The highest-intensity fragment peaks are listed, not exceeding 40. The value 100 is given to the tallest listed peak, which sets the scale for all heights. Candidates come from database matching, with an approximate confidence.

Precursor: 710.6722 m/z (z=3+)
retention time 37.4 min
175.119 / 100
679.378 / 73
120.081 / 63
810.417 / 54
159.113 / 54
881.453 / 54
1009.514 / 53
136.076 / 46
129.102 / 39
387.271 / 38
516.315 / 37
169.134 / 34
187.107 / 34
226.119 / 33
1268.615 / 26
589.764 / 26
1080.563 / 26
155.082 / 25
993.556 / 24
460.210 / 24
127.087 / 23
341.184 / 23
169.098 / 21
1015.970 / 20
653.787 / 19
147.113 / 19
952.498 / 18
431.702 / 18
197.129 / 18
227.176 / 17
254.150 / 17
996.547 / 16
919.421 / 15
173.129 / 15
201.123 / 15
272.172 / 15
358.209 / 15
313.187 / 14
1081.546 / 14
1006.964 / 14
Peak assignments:
175.119  y1
387.271  y3
516.315  y4
679.378  y5
810.417  y6
881.453  y7
952.498  y8
1009.514  y9
1080.563  y10
1268.615  y12
1015.970  y20²⁺
187.107  b2
341.184  b4
919.421  b10
1006.964  y20-H2O²⁺
169.098  b2-H2O
226.119  b3-H2O
159.113  a2
313.187  a4
127.087  internal GP-CO
155.082  internal GP
169.134  internal PV-CO
197.129  internal PV
254.150  internal GPV
136.076  Imm-Y
Top candidate: VSGPVVVADGMAGAAMYELVR with a calcium ion in place of two protons (+37.947 Da); the site is not settled
Confidence: probable, 90%
Precursor neutral mass: 2128.995 Da

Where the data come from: The digesting enzyme was trypsin. The peptides were measured on Q Exactive.